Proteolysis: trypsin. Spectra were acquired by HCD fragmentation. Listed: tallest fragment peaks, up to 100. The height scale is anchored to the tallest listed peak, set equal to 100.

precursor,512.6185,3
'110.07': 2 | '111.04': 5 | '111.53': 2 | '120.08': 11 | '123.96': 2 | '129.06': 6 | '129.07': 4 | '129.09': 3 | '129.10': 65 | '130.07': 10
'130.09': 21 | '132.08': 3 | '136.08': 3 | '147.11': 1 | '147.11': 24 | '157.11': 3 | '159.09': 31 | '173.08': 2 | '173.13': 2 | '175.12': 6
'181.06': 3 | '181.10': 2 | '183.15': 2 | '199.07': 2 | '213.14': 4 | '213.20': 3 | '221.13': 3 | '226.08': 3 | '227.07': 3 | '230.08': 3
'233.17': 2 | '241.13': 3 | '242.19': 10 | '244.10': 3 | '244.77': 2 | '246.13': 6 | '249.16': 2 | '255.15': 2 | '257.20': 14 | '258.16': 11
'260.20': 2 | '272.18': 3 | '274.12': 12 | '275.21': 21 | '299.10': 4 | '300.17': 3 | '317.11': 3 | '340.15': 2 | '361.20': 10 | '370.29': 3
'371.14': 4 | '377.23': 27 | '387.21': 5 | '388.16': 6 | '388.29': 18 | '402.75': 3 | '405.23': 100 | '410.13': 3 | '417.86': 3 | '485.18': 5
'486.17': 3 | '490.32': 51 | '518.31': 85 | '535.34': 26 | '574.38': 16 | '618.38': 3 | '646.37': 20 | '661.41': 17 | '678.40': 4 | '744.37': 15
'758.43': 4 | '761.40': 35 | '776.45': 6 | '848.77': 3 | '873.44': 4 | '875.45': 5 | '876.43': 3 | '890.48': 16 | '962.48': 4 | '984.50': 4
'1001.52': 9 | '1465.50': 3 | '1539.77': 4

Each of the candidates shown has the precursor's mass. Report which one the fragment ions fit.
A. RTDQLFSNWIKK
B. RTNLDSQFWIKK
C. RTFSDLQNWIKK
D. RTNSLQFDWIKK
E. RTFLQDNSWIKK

E, sequence RTFLQDNSWIKK.

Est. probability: 99%
Assigned peaks: 147.11 (y1), 275.21 (y2), 388.29 (y3), 574.38 (y4), 661.41 (y5), 890.48 (y7), 258.16 (b2), 405.23 (b3), 518.31 (b4), 646.37 (b5), 761.40 (b6), 875.45 (b7), 962.48 (b8), 129.10 (y1-H2O), 130.09 (y1-NH3), 257.20 (y2-H2O), 758.43 (y6-NH3), 873.44 (y7-NH3), 1001.52 (y8-NH3), 241.13 (b2-NH3), 744.37 (b6-NH3), 377.23 (a3), 490.32 (a4), 618.38 (a5), 230.08 (internal DN), 242.19 (internal IK), 244.10 (internal QD), 246.13 (internal SW-CO), 272.18 (internal WI-CO), 274.12 (internal SW), 299.10 (internal DNS-H2O), 300.17 (internal WI), 317.11 (internal DNS), 387.21 (internal SWI), 388.16 (internal NSW), 120.08 (immonium F), 159.09 (immonium W)